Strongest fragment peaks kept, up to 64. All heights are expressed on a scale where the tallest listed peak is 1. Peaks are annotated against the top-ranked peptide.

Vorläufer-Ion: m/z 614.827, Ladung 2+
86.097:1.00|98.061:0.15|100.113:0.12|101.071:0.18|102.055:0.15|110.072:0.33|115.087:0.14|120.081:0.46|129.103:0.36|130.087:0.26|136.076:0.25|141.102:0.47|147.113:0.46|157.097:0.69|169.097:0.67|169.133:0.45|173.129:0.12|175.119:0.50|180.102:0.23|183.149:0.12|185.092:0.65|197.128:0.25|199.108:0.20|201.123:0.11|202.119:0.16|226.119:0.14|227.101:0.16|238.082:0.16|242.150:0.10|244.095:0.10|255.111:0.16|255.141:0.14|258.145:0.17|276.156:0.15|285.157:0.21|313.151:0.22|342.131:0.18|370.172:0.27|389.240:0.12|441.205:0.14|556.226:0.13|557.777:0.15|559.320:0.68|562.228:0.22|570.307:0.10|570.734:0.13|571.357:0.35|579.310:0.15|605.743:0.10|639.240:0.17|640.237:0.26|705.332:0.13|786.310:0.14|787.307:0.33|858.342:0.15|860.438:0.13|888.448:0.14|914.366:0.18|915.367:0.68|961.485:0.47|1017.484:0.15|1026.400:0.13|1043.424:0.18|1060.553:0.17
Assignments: 147.113 -> y1+, 276.156 -> y2+, 389.240 -> y3+, 860.438 -> y7+, 961.485 -> y8+, 1060.553 -> y9+, 579.310 -> y10++, 169.097 -> b2+, 129.103 -> y1-H2O+, 130.087 -> y1-NH3+, 258.145 -> y2-H2O+, 570.307 -> y10-H2O++, 141.102 -> a2+, 86.097 -> L/I immonium, 102.055 -> E immonium
Match: APVTNEDLLEK (confidence 99%)
PTMs: none
Elemental formula: C53H89N13O20
Calculated mass: 1227.6347 Da
Share of listed intensity explained: 30%
Backbone bonds with an ion: 7 of 10
From protein: Calponin homology domain-containing protein (chdp-1, P91027)
Position in protein: 217-227
Taxon: Caenorhabditis elegans
Precursor neutral mass: 1227.639 Da
Specificity: one end was not made by the enzyme

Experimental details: Organisms in this study: Caenorhabditis elegans and Homo sapiens. Proteins were subjected to digestion with trypsin. Data were collected with HCD fragmentation on Q Exactive HF.